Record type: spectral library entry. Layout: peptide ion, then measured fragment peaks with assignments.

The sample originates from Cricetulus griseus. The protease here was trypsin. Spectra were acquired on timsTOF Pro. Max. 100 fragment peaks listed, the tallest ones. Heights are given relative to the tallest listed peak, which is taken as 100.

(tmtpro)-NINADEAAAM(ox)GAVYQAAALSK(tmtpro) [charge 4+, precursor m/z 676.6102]
mz:110.072 h:14;
mz:136.077 h:65 ion:Imm-Y;
mz:138.056 h:22;
mz:141.068 h:19;
mz:143.085 h:19;
mz:155.084 h:16;
mz:157.065 h:7;
mz:181.095 h:10;
mz:184.089 h:9;
mz:205.066 h:13;
mz:207.078 h:4;
mz:212.105 h:9;
mz:217.081 h:4;
mz:219.081 h:7;
mz:228.142 h:3;
mz:229.167 h:9;
mz:239.155 h:16;
mz:251.250 h:72;
mz:255.250 h:90;
mz:259.107 h:7;
mz:259.264 h:93;
mz:263.278 h:94;
mz:267.290 h:100;
mz:276.099 h:4 ion:internal AM(ox)G;
mz:316.116 h:2 ion:internal ADE;
mz:317.154 h:10;
mz:323.175 h:6;
mz:324.195 h:3;
mz:328.189 h:3;
mz:337.169 h:10;
mz:343.207 h:8;
mz:359.215 h:5;
mz:363.162 h:2;
mz:365.181 h:10;
mz:371.164 h:7;
mz:373.147 h:9;
mz:375.206 h:2;
mz:388.288 h:2;
mz:389.208 h:6;
mz:391.266 h:3 ion:a1;
mz:406.733 h:5;
mz:418.296 h:2;
mz:419.257 h:27 ion:b1;
mz:422.265 h:2;
mz:446.209 h:2;
mz:451.319 h:20 ion:y1;
mz:461.307 h:2;
mz:473.258 h:2;
mz:475.181 h:2;
mz:483.911 h:2;
mz:489.215 h:5;
mz:491.264 h:2;
mz:505.350 h:4;
mz:509.296 h:5;
mz:513.291 h:2;
mz:531.368 h:3;
mz:532.340 h:22 ion:b2;
mz:537.348 h:3;
mz:538.351 h:43 ion:y2;
mz:547.327 h:4;
mz:552.285 h:3;
mz:560.356 h:3;
mz:562.307 h:3;
mz:583.269 h:2;
mz:616.284 h:4;
mz:619.371 h:3;
mz:645.377 h:5;
mz:646.383 h:22 ion:b3;
mz:650.426 h:2;
mz:651.433 h:16 ion:y3;
mz:661.325 h:3;
mz:669.402 h:3;
mz:670.350 h:4;
mz:672.402 h:3;
mz:680.356 h:6;
mz:688.401 h:4;
mz:695.346 h:3;
mz:716.404 h:3;
mz:717.420 h:19 ion:b4;
mz:722.471 h:21 ion:y4;
mz:725.347 h:2;
mz:742.882 h:3;
mz:793.507 h:4 ion:y5;
mz:803.460 h:2;
mz:815.416 h:4 ion:b5-NH3;
mz:816.345 h:3;
mz:832.446 h:40 ion:b5;
mz:835.410 h:4;
mz:864.544 h:3 ion:y6;
mz:961.495 h:21 ion:b6;
mz:1032.531 h:16 ion:b7;
mz:1033.486 h:3;
mz:1104.565 h:11;
mz:1157.580 h:5 ion:b9-NH3;
mz:1174.604 h:6 ion:b9;
mz:1193.768 h:3;
mz:1243.719 h:3;
mz:1268.675 h:4;
mz:1378.662 h:4 ion:b11;
mz:1875.087 h:2
Probability: 99%